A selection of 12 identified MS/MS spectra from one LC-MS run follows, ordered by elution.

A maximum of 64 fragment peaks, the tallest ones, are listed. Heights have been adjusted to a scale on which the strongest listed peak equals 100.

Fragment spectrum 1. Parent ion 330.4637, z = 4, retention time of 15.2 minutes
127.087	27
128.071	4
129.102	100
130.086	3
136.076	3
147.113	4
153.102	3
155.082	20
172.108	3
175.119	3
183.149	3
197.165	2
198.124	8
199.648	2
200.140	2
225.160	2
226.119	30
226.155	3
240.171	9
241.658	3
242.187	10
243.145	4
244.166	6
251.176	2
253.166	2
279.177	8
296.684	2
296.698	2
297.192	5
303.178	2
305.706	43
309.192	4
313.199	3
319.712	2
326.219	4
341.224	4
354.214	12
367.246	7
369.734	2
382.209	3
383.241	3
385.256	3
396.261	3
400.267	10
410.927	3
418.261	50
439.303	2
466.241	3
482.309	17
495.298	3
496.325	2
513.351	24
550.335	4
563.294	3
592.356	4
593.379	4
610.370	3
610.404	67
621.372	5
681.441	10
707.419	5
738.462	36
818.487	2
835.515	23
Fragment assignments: y1 +K 147.11 | y2 +P 244.17 | y3 +R 400.27 | y4 +L 513.35 | y5 +P 610.40 | y5^2 305.71 | y6 +A 681.44 | y6^2 341.22 | y7 +G 738.46 | y7^2 369.73 | y8 +P 835.52 | y8^2 418.26 | y8^3 279.18 | y9^2 +K 482.31 | y9^4 241.66 | b2 +(carb)-AK 243.15 | y1-H2O 129.10 | y1-NH3 130.09 | y2-H2O 226.16 | y3-NH3 383.24 | y4-NH3 496.33 | y5-NH3 593.38 | y5-NH3^2 297.19 | y8-NH3 818.49 | b2-NH3 226.12 | b6-NH3 621.37 | PG-CO internal 127.09 | PG internal 155.08 | KL internal 242.19 | KPGA internal 354.21 | PLR internal 367.25 | LKPG internal 396.26 | PGAPLR internal 592.36
Candidate peptides:
1. (carb)-AKLKPGAPLRPK	secure, 99%
Share of listed intensity explained: 85%
Taxon: Homo sapiens
Order taken from the database: A1-K2

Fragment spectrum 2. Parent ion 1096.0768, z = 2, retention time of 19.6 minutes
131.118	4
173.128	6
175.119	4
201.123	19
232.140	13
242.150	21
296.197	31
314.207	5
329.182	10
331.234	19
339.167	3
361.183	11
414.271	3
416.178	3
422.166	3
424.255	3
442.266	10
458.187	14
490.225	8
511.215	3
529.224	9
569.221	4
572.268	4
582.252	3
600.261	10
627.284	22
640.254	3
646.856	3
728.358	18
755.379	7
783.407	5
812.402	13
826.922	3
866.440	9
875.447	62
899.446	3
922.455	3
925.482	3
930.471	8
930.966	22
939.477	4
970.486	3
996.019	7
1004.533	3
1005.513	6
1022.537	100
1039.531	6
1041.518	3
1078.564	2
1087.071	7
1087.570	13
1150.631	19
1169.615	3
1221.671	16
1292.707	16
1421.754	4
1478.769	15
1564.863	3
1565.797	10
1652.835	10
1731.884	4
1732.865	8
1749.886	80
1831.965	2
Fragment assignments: y1 +R 175.12 | y2 +G 232.14 | y3 +E 361.18 | y4 +E 490.23 | y5 +H 627.28 | y6 +K 755.38 | y7 +G 812.40 | y8 +L 925.48 | y9 +P 1022.54 | y10 +K 1150.63 | y11 +A 1221.67 | y12 +A 1292.71 | y12^2 646.86 | y13 +E 1421.75 | y14 +G 1478.77 | y15 +S 1565.80 | y15^2 783.41 | y16 +S 1652.84 | y16^2 826.92 | y17 +P 1749.89 | y17^2 875.45 | y18^2 +Q 939.48 | y19^2 +L 996.02 | y20^2 +S 1039.53 | b2 +LS 201.12 | b3 +L 314.21 | b4 +Q 442.27 | b9 899.45 | b10 +A 970.49 | b11 +A 1041.52 | b12 +K 1169.62 | b16 1564.86 | y9-H2O 1004.53 | y9-NH3 1005.51 | y17-H2O 1731.88 | y17-NH3 1732.87 | y17-H2O^2 866.44 | y18-H2O^2 930.47 | y18-NH3^2 930.97 | b3-H2O 296.20 | b4-H2O 424.26 | a2 173.13 | a4 414.27 | parent-H2O^2 1087.07 | parent-NH3^2 1087.57 | LQ internal 242.15 | SLQ internal 329.18 | PSSGE internal 458.19 | PSSGEA internal 529.22
Candidate peptides:
1. LSLQPSSGEAAKPLGKHEEGR	secure, 99%
Share of listed intensity explained: 89%
Taxon: Homo sapiens
Order taken from the database: none

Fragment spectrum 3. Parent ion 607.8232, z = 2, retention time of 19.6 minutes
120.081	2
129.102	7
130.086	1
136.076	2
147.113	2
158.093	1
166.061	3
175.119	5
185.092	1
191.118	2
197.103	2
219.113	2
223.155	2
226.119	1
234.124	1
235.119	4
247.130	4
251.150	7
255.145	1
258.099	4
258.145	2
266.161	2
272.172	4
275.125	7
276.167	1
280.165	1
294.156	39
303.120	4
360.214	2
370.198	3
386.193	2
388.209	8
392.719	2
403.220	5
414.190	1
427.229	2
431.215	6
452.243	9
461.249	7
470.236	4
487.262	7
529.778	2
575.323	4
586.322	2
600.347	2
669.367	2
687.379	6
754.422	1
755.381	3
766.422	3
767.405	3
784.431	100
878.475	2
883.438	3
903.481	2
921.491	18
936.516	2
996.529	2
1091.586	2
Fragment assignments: y1 +R 175.12 | y5 487.26 | y6 +L 600.35 | y7 +S 687.38 | y8 +P 784.43 | y8^2 392.72 | y9 +H 921.49 | y9^2 461.25 | y10^2 +H 529.78 | b2 +(carb)-IH 294.16 | b3 +H 431.22 | y1-NH3 158.09 | y5-NH3 470.24 | y7-H2O 669.37 | y8-H2O 766.42 | y8-NH3 767.41 | y9-H2O 903.48 | y9-H2O^2 452.24 | a1 129.10 | a2 266.16 | a3 403.22 | PS internal 185.09 | HP internal 235.12 | HH-CO internal 247.13 | HH internal 275.13
Candidate peptides:
1. (carb)-IHHPSLPASGR	secure, 99%
Share of listed intensity explained: 75%
Taxon: Homo sapiens
Order taken from the database: P7-G10

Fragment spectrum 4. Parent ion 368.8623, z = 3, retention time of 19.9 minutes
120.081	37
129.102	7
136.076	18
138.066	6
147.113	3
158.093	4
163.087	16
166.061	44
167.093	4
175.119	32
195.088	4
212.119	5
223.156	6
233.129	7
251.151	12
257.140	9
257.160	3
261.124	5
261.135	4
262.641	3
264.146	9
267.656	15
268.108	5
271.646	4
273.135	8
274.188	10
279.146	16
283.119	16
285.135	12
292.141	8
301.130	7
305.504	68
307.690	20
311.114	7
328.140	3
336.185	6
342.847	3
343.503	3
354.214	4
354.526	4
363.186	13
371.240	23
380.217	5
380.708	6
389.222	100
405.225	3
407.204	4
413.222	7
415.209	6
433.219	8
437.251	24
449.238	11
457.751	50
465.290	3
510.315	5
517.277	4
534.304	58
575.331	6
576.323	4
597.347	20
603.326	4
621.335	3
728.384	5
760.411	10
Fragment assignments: y1 +R 175.12 | y2 +V 274.19 | y3 +P 371.24 | y5^2 +SR 307.69 | y6^2 +Y 389.22 | y7^2 +H 457.75 | y7^3 305.50 | b2 +(carb)-FH 328.14 | y1-NH3 158.09 | y2-NH3 257.16 | y3-NH3 354.21 | y4-NH3 510.32 | y5-NH3 597.35 | y6-NH3 760.41 | y6-H2O^2 380.22 | y6-NH3^2 380.71 | y7-NH3^2 449.24 | a1 163.09 | parent-NH3^3 363.19 | HY-CO internal 273.14 | HY internal 301.13 | YSR internal 407.20 | Imm-F 120.08 | Imm-Y 136.08
Candidate peptides:
1. (carb)-FHYSRPVR	secure, 99%
Share of listed intensity explained: 57%
Taxon: Homo sapiens
Order taken from the database: S4-R5

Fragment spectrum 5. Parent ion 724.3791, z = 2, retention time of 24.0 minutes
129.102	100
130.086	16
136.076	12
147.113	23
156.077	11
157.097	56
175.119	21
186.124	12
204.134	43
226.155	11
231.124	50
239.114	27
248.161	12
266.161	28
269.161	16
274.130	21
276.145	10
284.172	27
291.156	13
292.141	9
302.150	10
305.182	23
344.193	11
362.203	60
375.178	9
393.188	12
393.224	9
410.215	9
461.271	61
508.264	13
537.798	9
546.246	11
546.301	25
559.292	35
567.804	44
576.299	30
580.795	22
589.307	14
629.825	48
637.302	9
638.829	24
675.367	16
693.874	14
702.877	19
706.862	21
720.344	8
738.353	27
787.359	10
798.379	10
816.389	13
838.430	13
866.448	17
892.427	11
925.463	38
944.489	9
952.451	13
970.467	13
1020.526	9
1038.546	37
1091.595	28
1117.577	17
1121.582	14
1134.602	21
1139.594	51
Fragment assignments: y1 +K 147.11 | y2 +G 204.13 | y3 +T 305.18 | y4 +G 362.20 | y5 +V 461.27 | y6 +D 576.30 | y7 +V 675.37 | y8 +Y 838.43 | y9 +S 925.46 | y10 +L 1038.55 | y11 +T 1139.59 | y12^2 +H 638.83 | b3 +(carb)-KHT 410.22 | y1-H2O 129.10 | y1-NH3 130.09 | y2-H2O 186.12 | y4-H2O 344.19 | y10-H2O 1020.53 | y11-H2O 1121.58 | y12-H2O^2 629.83 | b2-H2O 291.16 | b2-NH3 292.14 | b3-NH3 393.19 | b8-NH3 970.47 | VG internal 157.10 | HT internal 239.11 | Imm-Y 136.08
Candidate peptides:
1. (carb)-KHTLSYVDVGTGK	secure, 99%
Share of listed intensity explained: 55%
Taxon: Homo sapiens
Order taken from the database: none

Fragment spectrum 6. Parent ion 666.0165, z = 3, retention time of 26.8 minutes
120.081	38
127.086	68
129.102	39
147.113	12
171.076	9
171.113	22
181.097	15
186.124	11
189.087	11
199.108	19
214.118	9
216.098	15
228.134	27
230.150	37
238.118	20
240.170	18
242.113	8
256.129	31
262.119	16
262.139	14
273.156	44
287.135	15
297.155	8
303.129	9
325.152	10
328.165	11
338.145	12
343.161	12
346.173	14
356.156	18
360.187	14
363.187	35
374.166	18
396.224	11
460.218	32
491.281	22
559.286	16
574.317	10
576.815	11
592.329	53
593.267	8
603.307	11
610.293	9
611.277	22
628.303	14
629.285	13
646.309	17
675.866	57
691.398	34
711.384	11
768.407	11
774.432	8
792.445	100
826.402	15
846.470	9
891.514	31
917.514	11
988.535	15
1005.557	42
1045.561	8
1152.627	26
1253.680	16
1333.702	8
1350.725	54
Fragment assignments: y1 +K 147.11 | y2 +D 262.14 | y3 +T 363.19 | y4 +K 491.28 | y5 +T 592.33 | y6 +V 691.40 | y7 +T 792.45 | y8 +V 891.51 | y9 +N 1005.56 | y10 +F 1152.63 | y10^2 576.82 | y11 +T 1253.68 | y12 +P 1350.73 | y12^2 675.87 | y13^2 +A 711.38 | y15^2 +GG 768.41 | b2 +(carb)-TK 273.16 | b3 +S 360.19 | b7 646.31 | y1-H2O 129.10 | y5-H2O 574.32 | y7-H2O 774.43 | y9-NH3 988.54 | y12-NH3 1333.70 | b2-NH3 256.13 | b3-NH3 343.16 | b7-H2O 628.30 | b7-NH3 629.29 | b9-H2O 826.40 | ST-H2O internal 171.08 | PT-CO internal 171.11 | PT-H2O internal 181.10 | NV-CO internal 186.12 | ST internal 189.09 | PT internal 199.11 | NV internal 214.12 | TGG internal 216.10 | TK internal 230.15 | FN internal 262.12 | TGGA internal 287.14 | STGG internal 303.13 | PTF-H2O internal 328.17 | PTF internal 346.17 | PTFN internal 460.22 | PTFNV internal 559.29 | Imm-F 120.08
Candidate peptides:
1. (carb)-TKSTGGAPTFNVTVTKTDK	secure, 99%
Share of listed intensity explained: 78%
Taxon: Homo sapiens
Order taken from the database: T1-K2

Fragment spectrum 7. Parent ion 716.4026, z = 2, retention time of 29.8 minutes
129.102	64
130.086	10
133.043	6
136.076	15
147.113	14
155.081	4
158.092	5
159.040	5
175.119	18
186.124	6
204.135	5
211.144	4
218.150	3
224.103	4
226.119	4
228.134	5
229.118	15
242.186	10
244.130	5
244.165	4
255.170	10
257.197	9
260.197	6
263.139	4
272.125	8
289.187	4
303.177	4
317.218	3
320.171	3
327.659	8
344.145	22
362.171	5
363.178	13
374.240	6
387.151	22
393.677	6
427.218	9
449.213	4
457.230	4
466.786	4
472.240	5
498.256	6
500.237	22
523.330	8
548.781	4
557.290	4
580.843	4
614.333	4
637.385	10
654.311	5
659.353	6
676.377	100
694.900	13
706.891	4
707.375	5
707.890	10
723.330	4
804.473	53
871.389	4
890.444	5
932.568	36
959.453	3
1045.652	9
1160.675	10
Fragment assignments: y1 +R 175.12 | y2 +Q 303.18 | y5 +PIY 676.38 | y6 +K 804.47 | y7 +K 932.57 | y7^2 466.79 | y8 +L 1045.65 | y8^2 523.33 | y9 +D 1160.68 | y9^2 580.84 | y10^2 +L 637.39 | b1 +(carb)-D 159.04 | b2 +L 272.13 | b3 +D 387.15 | b4 +L 500.24 | y1-NH3 158.09 | y3-NH3 449.21 | y5-NH3 659.35 | a2 244.13 | a4 472.24 | parent-NH3^2 707.89 | PI internal 211.14 | LD internal 229.12 | LK internal 242.19 | KK internal 257.20 | Imm-Y 136.08
Candidate peptides:
1. (carb)-DLDLKKPIYQR	secure, 99%
Share of listed intensity explained: 57%
Taxon: Homo sapiens
Order taken from the database: P7-Y9

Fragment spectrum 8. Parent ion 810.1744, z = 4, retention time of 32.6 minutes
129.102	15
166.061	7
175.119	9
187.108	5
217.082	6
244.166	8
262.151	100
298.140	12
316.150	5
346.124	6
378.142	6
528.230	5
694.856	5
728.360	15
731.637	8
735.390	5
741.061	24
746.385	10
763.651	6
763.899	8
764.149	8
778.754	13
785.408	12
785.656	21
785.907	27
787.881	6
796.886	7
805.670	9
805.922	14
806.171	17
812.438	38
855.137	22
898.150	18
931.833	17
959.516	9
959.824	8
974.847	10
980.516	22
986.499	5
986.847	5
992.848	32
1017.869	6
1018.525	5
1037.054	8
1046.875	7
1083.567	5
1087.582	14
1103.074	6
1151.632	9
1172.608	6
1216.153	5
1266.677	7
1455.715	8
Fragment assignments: y1 +R 175.12 | y2 +S 262.15 | y9 959.52 | y21^3 741.06 | y22^3 +L 778.75 | y23^3 +T 812.44 | y24^3 +K 855.14 | y25^3 +E 898.15 | y26^3 +T 931.83 | y27^3 +E 974.85 | y28^3 +E 1017.87 | y28^4 763.65 | y29^3 +S 1046.88 | y29^4 785.41 | b2 +VS 187.11 | b3 +E 316.15 | b28^3 992.85 | b3-H2O 298.14 | b5-H2O 528.23 | parent-H2O^4 805.67 | parent-NH3^4 805.92 | SE internal 217.08 | SEE internal 346.12 | y28^4 13C 763.90 | y28^4 13C2 764.15 | y29^4 13C 785.66 | y29^4 13C2 785.91 | parent-NH3^4 13C 806.17
Candidate peptides:
1. VSEETEKTLPSGSPRPGQLERPTSLALDSR	probable, 90%
Share of listed intensity explained: 69%
Taxon: Homo sapiens
Order taken from the database: P10-R21, P22-D28

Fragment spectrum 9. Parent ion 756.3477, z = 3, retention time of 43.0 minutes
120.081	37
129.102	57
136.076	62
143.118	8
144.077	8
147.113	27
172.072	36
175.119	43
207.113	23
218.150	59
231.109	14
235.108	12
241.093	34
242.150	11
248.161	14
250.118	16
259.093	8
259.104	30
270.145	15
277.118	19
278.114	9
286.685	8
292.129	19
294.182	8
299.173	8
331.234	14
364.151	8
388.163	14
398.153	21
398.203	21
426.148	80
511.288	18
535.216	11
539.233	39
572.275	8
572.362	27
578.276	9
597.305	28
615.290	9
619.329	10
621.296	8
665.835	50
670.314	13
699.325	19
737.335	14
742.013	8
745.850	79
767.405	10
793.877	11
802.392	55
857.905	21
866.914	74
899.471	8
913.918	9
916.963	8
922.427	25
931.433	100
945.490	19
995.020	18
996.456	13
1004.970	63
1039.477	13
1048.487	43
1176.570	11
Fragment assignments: y1 +R 175.12 | y4 +RLQ 572.36 | y4^2 286.69 | y9^2 597.31 | y10^2 +H 665.84 | y11^2 +C(cam) 745.85 | y12^2 +L 802.39 | y13^2 +E 866.91 | y14^2 +E 931.43 | y15^2 +F 1004.97 | y15^3 670.31 | y16^2 +S 1048.49 | y16^3 699.33 | b2 +(carb)-GA 172.07 | b3 +S 259.10 | b5 +FE 535.22 | y7-NH3 899.47 | y9-NH3 1176.57 | y11-NH3^2 737.34 | y12-NH3^2 793.88 | y13-H2O^2 857.91 | y14-H2O^2 922.43 | y15-NH3^2 996.46 | y16-H2O^2 1039.48 | b3-H2O 241.09 | b4-H2O 388.16 | a2 144.08 | a3 231.11 | SF-CO internal 207.11 | SF internal 235.11 | LQ internal 242.15 | NY-CO internal 250.12 | EE internal 259.09 | FE internal 277.12 | NY internal 278.11 | SFE internal 364.15 | Imm-F 120.08 | Imm-Y 136.08
Candidate peptides:
1. (carb)-GASFEELC(cam)HNYTQDRLQR	secure, 99%
Share of listed intensity explained: 67%
Taxon: Homo sapiens
Order taken from the database: G1-A2, N10-D14, R15-Q17

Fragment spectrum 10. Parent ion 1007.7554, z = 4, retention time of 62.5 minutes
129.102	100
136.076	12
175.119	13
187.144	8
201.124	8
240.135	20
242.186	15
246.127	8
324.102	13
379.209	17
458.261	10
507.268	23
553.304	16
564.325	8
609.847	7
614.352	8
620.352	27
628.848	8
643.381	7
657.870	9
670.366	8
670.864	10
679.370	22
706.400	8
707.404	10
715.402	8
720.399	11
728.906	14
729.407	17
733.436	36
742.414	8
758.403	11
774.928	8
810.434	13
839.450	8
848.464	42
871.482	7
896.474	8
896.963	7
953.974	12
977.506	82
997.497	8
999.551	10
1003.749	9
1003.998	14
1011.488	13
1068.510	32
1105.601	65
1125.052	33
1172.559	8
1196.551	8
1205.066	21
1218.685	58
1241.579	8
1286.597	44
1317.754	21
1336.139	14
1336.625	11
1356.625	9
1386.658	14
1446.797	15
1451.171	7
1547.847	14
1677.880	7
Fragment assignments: y1 +R 175.12 | y3 +GF 379.21 | y4 +Q 507.27 | y5 +I 620.35 | y6 +I 733.44 | y7 +D 848.46 | y8 +E 977.51 | y9 +K 1105.60 | y9^2 553.30 | y10 +L 1218.69 | y10^2 609.85 | y11 +V 1317.75 | y12 +E 1446.80 | y13 +T 1547.85 | y16^2 +DDE 953.97 | y17^2 +D 1011.49 | y18^2 +N 1068.51 | y19^2 +L 1125.05 | y20^2 +C(cam) 1205.07 | y21^2 +Y 1286.60 | y22^2 +V 1336.14 | y23^2 +T 1386.66 | y24^2 +E 1451.17 | b5 643.38 | b6 +D 758.40 | b7 +I 871.48 | b8 +Q 999.55 | b9^2 +K 564.33 | b10^2 +E 628.85 | b11^2 +T 679.37 | b12^2 +V 728.91 | b13^2 +Y 810.43 | y20-NH3^2 1196.55 | b2-H2O 240.14 | b11-H2O^2 670.37 | b11-NH3^2 670.86 | TV internal 201.12 | LK internal 242.19 | YC(cam) internal 324.10 | KETV internal 458.26 | Imm-Y 136.08 | b12^2 13C 729.41
Candidate peptides:
1. (carb)-TLKKEDIQKETVYC(cam)LNDDDETEVLKEDIIQGFR	secure, 99%
Share of listed intensity explained: 75%
Taxon: Homo sapiens
Order taken from the database: T1-E5, D18-E20, G31-F32

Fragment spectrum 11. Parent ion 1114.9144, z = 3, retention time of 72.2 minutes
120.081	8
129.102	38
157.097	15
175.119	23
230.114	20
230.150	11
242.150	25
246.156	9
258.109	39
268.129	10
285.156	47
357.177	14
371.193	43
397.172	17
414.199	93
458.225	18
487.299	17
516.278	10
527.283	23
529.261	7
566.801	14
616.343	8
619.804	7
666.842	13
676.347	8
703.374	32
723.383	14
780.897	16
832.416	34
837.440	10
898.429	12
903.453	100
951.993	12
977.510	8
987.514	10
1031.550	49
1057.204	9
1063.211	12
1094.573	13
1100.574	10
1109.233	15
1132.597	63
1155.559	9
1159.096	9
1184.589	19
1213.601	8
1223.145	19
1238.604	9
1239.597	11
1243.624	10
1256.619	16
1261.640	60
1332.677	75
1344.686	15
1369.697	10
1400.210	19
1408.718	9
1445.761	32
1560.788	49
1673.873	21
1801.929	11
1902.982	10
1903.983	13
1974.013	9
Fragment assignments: y1 +R 175.12 | y2 +A 246.16 | y4 +QL 487.30 | y5 +E 616.34 | y6 +S 703.37 | y7 +E 832.42 | y8 +A 903.45 | y9 +K 1031.55 | y9^2 516.28 | y10 +T 1132.60 | y10^2 566.80 | y11 +E 1261.64 | y12 +A 1332.68 | y12^2 666.84 | y13 +L 1445.76 | y13^2 723.38 | y14 +D 1560.79 | y14^2 780.90 | y15 +L 1673.87 | y15^2 837.44 | y16 +Q 1801.93 | y17 +T 1902.98 | y17^2 951.99 | y18 +A 1974.01 | y18^2 987.51 | y20^2 +TL 1094.57 | y21^2 +E 1159.10 | y22^2 +K 1223.15 | y24^2 +NE 1344.69 | y25^2 +Q 1408.72 | b1 +(carb)-I 157.10 | b2 +Q 285.16 | b3 +E 414.20 | b4 +L 527.28 | b7 +QNE 898.43 | b9 +KE 1155.56 | b10 +T 1256.62 | b11 +L 1369.70 | y11-H2O 1243.62 | y25-NH3^2 1400.21 | b2-NH3 268.13 | b3-NH3 397.17 | b10-H2O 1238.60 | b10-NH3 1239.60 | b10-H2O^2 619.80 | b11-H2O^2 676.35 | a1 129.10 | parent-NH3^3 1109.23 | TQ internal 230.11 | TK internal 230.15 | LQ internal 242.15 | QE internal 258.11 | QLD internal 357.18 | QEL internal 371.19 | TQLD internal 458.23 | y17 13C 1903.98
Candidate peptides:
1. (carb)-IQELQNEKETLATQLDLAETKAESEQLAR	secure, 99%
Share of listed intensity explained: 94%
Taxon: Homo sapiens
Order taken from the database: N6-E7, Q26-L27

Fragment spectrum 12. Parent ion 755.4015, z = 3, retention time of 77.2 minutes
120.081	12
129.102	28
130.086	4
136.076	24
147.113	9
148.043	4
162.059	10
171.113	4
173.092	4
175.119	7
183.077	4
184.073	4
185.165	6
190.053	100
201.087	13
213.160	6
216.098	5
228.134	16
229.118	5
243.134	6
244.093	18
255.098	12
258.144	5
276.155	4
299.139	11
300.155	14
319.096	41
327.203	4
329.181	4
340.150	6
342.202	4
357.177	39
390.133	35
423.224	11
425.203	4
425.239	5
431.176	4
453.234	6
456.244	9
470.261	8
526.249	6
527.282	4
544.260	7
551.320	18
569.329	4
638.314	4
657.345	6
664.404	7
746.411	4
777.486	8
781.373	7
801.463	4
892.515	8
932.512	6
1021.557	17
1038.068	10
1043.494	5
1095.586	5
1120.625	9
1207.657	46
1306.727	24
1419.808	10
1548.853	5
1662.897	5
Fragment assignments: y1 +K 147.11 | y2 +E 276.16 | y3 +F 423.22 | y4 +K 551.32 | y5 +L 664.40 | y6 +L 777.49 | y7 +D 892.52 | y8 +E 1021.56 | y9 +V 1120.63 | y10 +S 1207.66 | y11 +V 1306.73 | y12 +L 1419.81 | y13 +E 1548.85 | y14 +N 1662.90 | y18^2 1038.07 | b1 +(ac)-M(ox) 190.05 | b2 +E 319.10 | b3 +A 390.13 | y1-H2O 129.10 | y1-NH3 130.09 | y2-H2O 258.14 | b2-CH4SO 255.10 | b4-CH4SO 425.20 | b7-CH4SO 781.37 | a1 162.06 | AV internal 171.11 | EA-CO internal 173.09 | EA-H2O internal 183.08 | VL-CO internal 185.17 | EA internal 201.09 | VL internal 213.16 | NE-CO internal 216.10 | LN internal 228.13 | VE internal 229.12 | EL internal 243.13 | NE internal 244.09 | EAV internal 300.16 | VLN internal 327.20 | ELV internal 342.20 | LNE internal 357.18 | SVED internal 431.18 | VLNE internal 456.24 | LNEL internal 470.26 | Imm-F 120.08
Candidate peptides:
1. (ac)-M(ox)EAVLNELVSVEDLLKFEK	secure, 99%
Share of listed intensity explained: 83%
Taxon: Homo sapiens
Order taken from the database: V4-L5

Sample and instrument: Source organism: Homo sapiens. Sample conditions: clinical group: histologically normal; time: adult; material: natural killer cells; extract: basic reversed-phase peptide fractionation; method: basic reversed-phase fractionation, LTQ Orbitrap Elite; fraction: 14. Protease used: trypsin. MS/MS fragmentation: HCD.